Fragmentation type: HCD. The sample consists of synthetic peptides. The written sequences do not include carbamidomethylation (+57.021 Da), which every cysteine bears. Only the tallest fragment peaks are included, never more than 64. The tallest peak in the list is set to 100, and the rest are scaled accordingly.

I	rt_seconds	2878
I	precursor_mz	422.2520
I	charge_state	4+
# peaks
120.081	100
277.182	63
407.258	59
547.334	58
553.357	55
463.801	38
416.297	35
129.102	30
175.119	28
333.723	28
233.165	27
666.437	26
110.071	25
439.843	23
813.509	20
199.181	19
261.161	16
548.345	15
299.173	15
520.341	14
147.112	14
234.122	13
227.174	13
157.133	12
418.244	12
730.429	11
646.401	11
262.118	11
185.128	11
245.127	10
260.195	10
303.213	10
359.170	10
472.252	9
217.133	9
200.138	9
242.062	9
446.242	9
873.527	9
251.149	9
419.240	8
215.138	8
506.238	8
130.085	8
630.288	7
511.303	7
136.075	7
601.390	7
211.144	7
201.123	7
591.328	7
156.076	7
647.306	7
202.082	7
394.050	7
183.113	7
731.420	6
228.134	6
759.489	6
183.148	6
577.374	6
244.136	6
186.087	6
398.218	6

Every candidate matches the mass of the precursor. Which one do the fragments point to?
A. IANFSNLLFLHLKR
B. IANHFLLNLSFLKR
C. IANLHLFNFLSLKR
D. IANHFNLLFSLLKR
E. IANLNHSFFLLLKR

Chosen: A (IANFSNLLFLHLKR). b and y ion matches: 15 for A, 5 for B, 5 for C, 5 for D and 5 for E.

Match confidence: high
Ions assigned: 175.119 -> y(1) +R, 303.213 -> y(2) +K, 416.297 -> y(3) +L, 553.357 -> y(4) +H, 277.182 -> y(4)(2+), 666.437 -> y(5) +L, 333.723 -> y(5)(2+), 813.509 -> y(6) +F, 407.258 -> y(6)(2+), 463.801 -> y(7)(2+) +L, 520.341 -> y(8)(2+) +L, 185.128 -> b(2) +IA, 299.173 -> b(3) +N, 446.242 -> b(4) +F, 647.306 -> b(6) +SN, 200.138 -> y(3)-NH3(2+), 630.288 -> b(6)-NH3, 157.133 -> a(2), 418.244 -> a(4), 186.087 -> int(AN), 199.181 -> int(LL-CO), 202.082 -> int(SN), 227.174 -> int(LL), 228.134 -> int(NL), 233.165 -> int(LF-CO), 234.122 -> int(NF-CO), 251.149 -> int(LH), 261.161 -> int(LF), 262.118 -> int(NF), 398.218 -> int(FLH), 511.303 -> int(LFLH), 110.071 -> H immonium, 120.081 -> F immonium